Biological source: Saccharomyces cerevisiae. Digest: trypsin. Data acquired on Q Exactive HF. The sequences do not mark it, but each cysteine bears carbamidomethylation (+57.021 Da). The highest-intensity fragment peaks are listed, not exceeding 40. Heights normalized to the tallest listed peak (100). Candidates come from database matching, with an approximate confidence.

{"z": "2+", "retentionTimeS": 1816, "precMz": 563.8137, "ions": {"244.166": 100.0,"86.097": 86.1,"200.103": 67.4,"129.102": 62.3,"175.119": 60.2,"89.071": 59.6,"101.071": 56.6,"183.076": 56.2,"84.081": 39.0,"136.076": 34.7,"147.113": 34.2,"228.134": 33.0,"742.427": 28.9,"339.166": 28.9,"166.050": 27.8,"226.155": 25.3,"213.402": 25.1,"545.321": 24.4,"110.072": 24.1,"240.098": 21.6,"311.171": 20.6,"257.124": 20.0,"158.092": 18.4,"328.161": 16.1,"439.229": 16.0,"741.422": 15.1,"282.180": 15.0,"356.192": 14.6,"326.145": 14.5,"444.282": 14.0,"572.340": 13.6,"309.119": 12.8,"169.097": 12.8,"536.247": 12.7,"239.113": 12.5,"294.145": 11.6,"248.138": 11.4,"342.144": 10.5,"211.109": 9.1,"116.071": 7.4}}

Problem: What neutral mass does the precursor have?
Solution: 1125.613 Da, which is the difference m/z − 1.00728 multiplied by 2.

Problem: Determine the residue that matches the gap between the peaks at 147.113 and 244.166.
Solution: That is a gap of 97.053, so it matches proline (P) (residue mass 97.053).

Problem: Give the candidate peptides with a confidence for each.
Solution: AQQVQQSLPK, probability 0.99

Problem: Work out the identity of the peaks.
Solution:
y_1: 147.113
y_2: 244.166
y_4: 444.282
y_5: 572.340
b_2: 200.103
b_3: 328.161
y_1-H2O: 129.102
y_2-H2O: 226.155
b_2-NH3: 183.076
internal QQV: 356.192
imm. K-NH3: 84.081
imm. L/I: 86.097
imm. Q: 101.071

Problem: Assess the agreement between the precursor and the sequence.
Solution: Taking 563.8144 as the calculated m/z, the error equals -1.2 ppm.